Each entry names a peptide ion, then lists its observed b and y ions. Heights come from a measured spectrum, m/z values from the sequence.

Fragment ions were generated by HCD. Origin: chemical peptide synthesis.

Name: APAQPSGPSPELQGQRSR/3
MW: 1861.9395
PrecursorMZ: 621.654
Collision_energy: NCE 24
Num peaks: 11
169.097 46 b2
240.134 35 b3
368.193 230 b4
535.789 12 y9^2
609.299 19 b7
627.831 38 y11^2
656.342 42 y12^2
699.858 39 y13^2
748.384 999 y14^2
812.414 39 y15^2
847.932 134 y16^2

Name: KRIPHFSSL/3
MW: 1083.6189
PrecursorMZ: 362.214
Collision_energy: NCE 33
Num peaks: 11
110.071 471 Imm-H
132.102 599 y1
219.134 71 y2
285.203 131 b2
316.703 999 b5^2
390.237 308 b6^2
398.287 89 b3
433.753 255 b7^2
477.269 101 b8^2
495.340 35 b4
632.399 492 b5

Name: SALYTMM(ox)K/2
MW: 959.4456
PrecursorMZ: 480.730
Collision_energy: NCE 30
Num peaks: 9
147.113 464 y1
159.076 698 b2
272.160 255 b3
294.148 232 y2
401.696 74 y6^2
425.189 200 y3
526.236 670 y4
689.300 999 y5
802.384 639 y6

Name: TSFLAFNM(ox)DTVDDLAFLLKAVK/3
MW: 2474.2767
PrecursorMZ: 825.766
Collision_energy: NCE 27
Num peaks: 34
147.113 176 y1
189.087 206 b2
246.181 75 y2
317.218 145 y3
336.155 476 b3
409.779 35 y7^2
445.313 145 y4
449.239 152 b4
520.277 121 b5
558.397 148 y5
666.400 39 y12^2
667.345 70 b6
671.481 169 y6
716.924 51 y13^2
774.438 108 y14^2
781.388 26 b7
818.550 226 y7
847.955 183 y15^2
889.587 227 y8
904.977 614 y16^2
978.511 842 y17^2
1002.671 121 y9
1014.030 999 y18^2
1070.572 341 y19^2
1117.698 151 y10
1144.106 100 y20^2
1187.622 37 y21^2
1232.725 274 y11
1243.566 30 b11
1331.793 85 y12
1432.841 109 y13
1473.620 27 b13
1547.868 84 y14
1808.946 26 y16

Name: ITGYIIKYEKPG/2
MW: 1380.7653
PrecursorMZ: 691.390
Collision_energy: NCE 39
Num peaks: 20
173.092 999 y2
215.139 183 b2
272.160 87 b3
301.187 113 y3
417.740 7 y7^2
430.230 21 y4
435.224 310 b4
474.282 12 y8^2
548.308 104 b5
584.324 12 y10^2
593.293 49 y5
634.848 16 y11^2
661.392 10 b6
721.388 89 y6
834.472 44 y7
947.556 22 y8
952.550 20 b8
1081.593 12 b9
1167.641 16 y10
1268.688 8 y11

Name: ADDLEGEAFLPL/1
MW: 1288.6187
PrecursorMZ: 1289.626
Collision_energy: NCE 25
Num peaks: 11
229.155 78 y2
302.098 22 b3
342.239 16 y3
415.182 39 b4
544.225 134 b5
601.246 39 b6
730.289 241 b7
801.326 497 b8
948.395 999 b9
1061.479 856 b10
1158.531 14 b11

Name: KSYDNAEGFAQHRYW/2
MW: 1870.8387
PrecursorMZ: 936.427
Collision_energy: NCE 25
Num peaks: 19
494.225 666 b4
524.262 269 y3
661.320 423 y4
679.305 111 b6
689.818 113 y11^2
752.850 782 b13^2
789.379 145 y5
808.347 269 b7
828.863 413 y13^2
834.382 652 b14^2
860.416 329 y6
872.379 999 y14^2
1007.485 152 y7
1012.437 200 b9
1064.506 570 y8
1083.474 165 b10
1193.549 265 y9
1264.586 175 y10
1378.629 495 y11

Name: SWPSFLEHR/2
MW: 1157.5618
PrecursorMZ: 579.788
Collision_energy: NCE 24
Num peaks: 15
175.119 12 y1
274.119 237 b2
312.178 20 y2
371.171 5 b3
394.706 3 y6^2
441.220 19 y3
443.233 999 y7^2
458.203 2 b4
536.272 22 y8^2
554.305 24 y4
605.272 2 b5
701.373 31 y5
788.405 41 y6
885.458 492 y7
984.457 2 b8